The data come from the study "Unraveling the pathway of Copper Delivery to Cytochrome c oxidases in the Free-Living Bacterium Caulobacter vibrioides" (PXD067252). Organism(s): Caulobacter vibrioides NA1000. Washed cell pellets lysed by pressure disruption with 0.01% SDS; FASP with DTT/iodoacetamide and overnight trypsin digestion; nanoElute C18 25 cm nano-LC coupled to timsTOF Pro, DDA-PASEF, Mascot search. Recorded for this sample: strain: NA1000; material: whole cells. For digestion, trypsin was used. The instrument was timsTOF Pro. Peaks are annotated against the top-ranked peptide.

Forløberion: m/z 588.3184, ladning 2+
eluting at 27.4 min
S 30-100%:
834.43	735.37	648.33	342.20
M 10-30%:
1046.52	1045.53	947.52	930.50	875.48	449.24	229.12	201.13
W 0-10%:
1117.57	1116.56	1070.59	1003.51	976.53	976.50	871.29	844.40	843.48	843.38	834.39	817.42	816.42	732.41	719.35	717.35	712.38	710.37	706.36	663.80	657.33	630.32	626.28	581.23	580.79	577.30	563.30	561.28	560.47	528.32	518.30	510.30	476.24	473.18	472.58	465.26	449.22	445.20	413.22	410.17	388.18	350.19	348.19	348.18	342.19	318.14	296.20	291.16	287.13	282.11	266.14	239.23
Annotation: y3 (291.16) | y4 (348.19) | y5 (449.24) | y6 (577.30) | y7 (648.33) | y8 (735.37) | y9 (834.43) | y10 (947.52) | b2 (229.12) | b3 (342.20) | y7-H2O (630.32) | y8-H2O (717.35) | y9-H2O (816.42) | y9-NH3 (817.42) | y10-NH3 (930.50) | y10-H2O++ (465.26) | b5-H2O (510.30) | b7-NH3 (710.37) | a2 (201.13) | int SAQ (287.13) | int SAQT (388.18)
First choice: DLLVSAQTGSGK - 0.99
Mods: none
Elemental formula: C49H86N14O19
Calculated mass: 1174.6194 Da
Precursor mass error: +2.4 ppm
Bonds covered: 8 of 11
From protein: DEAD-box RNA helicase-like protein (CCNA_01546, A0A0H3C896)
Position in protein: 38-49